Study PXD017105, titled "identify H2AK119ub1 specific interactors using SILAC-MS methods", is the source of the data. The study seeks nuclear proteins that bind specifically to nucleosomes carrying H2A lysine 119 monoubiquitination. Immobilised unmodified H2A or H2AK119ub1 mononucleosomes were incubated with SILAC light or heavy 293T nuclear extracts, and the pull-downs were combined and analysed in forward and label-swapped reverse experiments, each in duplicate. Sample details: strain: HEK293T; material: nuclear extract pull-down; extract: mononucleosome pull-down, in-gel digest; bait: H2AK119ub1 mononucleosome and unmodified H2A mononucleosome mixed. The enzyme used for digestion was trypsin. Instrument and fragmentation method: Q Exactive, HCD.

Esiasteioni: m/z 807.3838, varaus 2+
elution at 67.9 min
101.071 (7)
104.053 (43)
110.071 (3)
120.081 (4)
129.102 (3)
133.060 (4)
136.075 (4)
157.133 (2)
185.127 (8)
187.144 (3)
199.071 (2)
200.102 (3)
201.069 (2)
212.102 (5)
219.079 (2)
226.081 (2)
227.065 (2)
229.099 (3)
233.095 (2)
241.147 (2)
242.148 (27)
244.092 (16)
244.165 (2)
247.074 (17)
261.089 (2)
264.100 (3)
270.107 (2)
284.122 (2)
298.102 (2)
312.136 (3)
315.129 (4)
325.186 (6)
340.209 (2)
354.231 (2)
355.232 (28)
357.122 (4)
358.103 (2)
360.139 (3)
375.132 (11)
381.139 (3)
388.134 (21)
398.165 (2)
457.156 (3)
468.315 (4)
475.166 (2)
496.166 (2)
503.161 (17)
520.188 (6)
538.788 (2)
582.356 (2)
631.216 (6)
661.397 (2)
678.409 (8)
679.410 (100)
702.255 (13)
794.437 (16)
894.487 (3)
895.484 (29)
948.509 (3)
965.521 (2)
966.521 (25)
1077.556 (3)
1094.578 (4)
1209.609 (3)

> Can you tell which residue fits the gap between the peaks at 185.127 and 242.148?
The residue mass of glycine (G) is 57.021, which matches the gap of 57.021.

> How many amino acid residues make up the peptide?
It has 14 residues.

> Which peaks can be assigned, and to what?
y1 +R[Label:13C(6)15N(4)] = 185.127; y2 +G = 242.148; y3 +L = 355.232; y4 +I = 468.315; y5 +N = 582.356; y6 +P = 679.410; y7 +D = 794.437; y8 +T = 895.484; y9 +A = 966.521; y10 +Q = 1094.578; y11 +D = 1209.609; b4 = 520.188; y9-H2O = 948.509; y10-NH3 = 1077.556; y10-H2O^2 = 538.788; b5-NH3 = 631.216; b6-NH3 = 702.255; internal-QA = 200.102; internal-PN = 212.102; internal-MD-CO = 219.079; internal-DQ = 244.092; internal-MD = 247.074; internal-DQA = 315.129; internal-PNI = 325.186; internal-MDQ = 375.132; immonium Q = 101.071; immonium M = 104.053

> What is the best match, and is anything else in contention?
C[Carbamidomethyl]LMDQATDPNILGR[Label:13C(6)15N(4)] (99%)

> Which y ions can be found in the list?
y1, y2, y3, y4, y5, y6, y7, y8, y9, y10 and y11.

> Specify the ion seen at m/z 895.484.
m/z 895.484 represents y8, namely the last 8 residues (TDPNILGR), charge 1+.

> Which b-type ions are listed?
b4.

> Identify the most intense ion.
That's y6 at m/z 679.410, in other words the last 6 residues (PNILGR), charge 1+.